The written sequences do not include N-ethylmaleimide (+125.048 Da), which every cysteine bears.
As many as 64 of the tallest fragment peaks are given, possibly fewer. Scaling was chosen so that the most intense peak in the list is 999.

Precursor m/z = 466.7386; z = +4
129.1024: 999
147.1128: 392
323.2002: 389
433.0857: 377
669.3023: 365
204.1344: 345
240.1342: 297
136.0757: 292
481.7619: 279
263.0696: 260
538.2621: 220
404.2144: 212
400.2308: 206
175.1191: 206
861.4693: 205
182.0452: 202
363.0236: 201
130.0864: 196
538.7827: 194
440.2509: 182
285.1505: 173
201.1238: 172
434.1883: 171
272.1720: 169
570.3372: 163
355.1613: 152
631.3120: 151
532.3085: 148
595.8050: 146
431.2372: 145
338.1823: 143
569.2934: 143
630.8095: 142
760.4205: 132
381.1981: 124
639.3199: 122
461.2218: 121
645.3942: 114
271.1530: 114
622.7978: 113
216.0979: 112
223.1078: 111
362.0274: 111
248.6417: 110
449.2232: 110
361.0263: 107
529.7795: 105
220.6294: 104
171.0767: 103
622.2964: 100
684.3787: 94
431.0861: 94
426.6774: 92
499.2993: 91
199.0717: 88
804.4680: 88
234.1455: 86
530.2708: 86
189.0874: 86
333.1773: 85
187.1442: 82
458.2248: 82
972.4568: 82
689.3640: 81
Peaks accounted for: y1 +K = 147.11, y2 +G = 204.13, y3 +E = 333.18, y4 +A = 404.21, y5 +K = 532.31, y6 +L = 645.39, y6^2 = 323.20, y7 +D = 760.42, y8 +T = 861.47, y8^2 = 431.24, y9^2 +T = 481.76, y10^2 +N = 538.78, y11^2 +N = 595.81, y12^2 +S = 639.32, y1-H2O = 129.10, y1-NH3 = 130.09, y10-H2O^2 = 529.78, y10-NH3^2 = 530.27, y12-NH3^2 = 630.81, b2-H2O = 240.13, b3-H2O = 355.16, b5-H2O = 569.29, b5-H2O^2 = 285.15, y12-NH3^2 M+1 = 631.31
Peptide call: EKDITSNNTTDLKAEGK
Chance of being right: 99%
Modified residues: none
Bonds covered: 12 of 16
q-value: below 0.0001
Organism: Drosophila melanogaster
Measured neutral mass: 1862.925 Da

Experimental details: The sample was obtained from Drosophila melanogaster. Sample details: strain: S2R+; material: cells; genotype: control knockdown (lacZ dsRNA). The protease here was trypsin. Measured on Q Exactive Plus (HCD).